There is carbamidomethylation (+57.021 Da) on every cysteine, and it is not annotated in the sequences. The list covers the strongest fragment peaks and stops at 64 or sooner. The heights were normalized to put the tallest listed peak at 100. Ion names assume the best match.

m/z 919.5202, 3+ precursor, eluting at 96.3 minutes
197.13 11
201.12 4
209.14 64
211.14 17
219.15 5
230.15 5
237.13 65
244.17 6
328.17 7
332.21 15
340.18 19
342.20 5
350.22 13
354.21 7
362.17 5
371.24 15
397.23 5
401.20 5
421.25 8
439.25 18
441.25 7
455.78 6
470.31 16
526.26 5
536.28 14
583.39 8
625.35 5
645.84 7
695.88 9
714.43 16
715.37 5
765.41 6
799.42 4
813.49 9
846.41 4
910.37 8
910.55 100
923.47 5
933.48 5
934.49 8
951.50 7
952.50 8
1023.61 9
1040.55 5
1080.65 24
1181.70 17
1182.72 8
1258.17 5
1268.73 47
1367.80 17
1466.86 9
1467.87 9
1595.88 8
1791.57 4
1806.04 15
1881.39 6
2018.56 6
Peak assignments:
PV internal	197.13
a2	209.14
PI internal	211.14
TK internal	230.15
b2	237.13
PVM internal	328.17
b3-H2O	332.21
PIE internal	340.18
IEV internal	342.20
b3	350.22
y3-NH3	354.21
y3	371.24
IADT internal	401.20
b4	421.25
PIEV internal	439.25
LPVM internal	441.25
y8++	455.78
y4	470.31
WPIE internal	526.26
b5	536.28
y5	583.39
PIEVVS internal	625.35
b11++	645.84
y6	714.43
b7	765.41
y7	813.49
y8	910.55
b8-H2O	933.48
b8-NH3	934.49
b8	951.50
b8 13C	952.50
y9	1023.61
y10	1080.65
y11	1181.70
y12	1268.73
y13	1367.80
y14	1466.86
y14 13C	1467.87
y15	1595.88
y17	1806.04
Peptide call: HVIADTKWPIEVVSTGLPVMIVPVR (prob. 0.99)
Elemental formula: C128H210N32O33S
Mass error: -2.6 ppm
Bonds covered: 19 of 24
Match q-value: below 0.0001
Observed mass: 2755.539 Da
Stretches of unproven order: H1-V2, T6-K7, P9-I10, P23-R25

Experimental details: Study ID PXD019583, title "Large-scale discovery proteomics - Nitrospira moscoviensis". The analysed material came from Nitrospira moscoviensis. Sample details: run type: fraction series; strain: M-1; genome: NZ_CP011801.1; material: cells; medium: NOB mineral salts medium with nitrite; setting: membrane bioreactor, steady state; extract: soluble protein fraction, high pH reversed-phase fractionated; fraction: high pH fraction 8. The protease used was trypsin. Instrument: Q Exactive.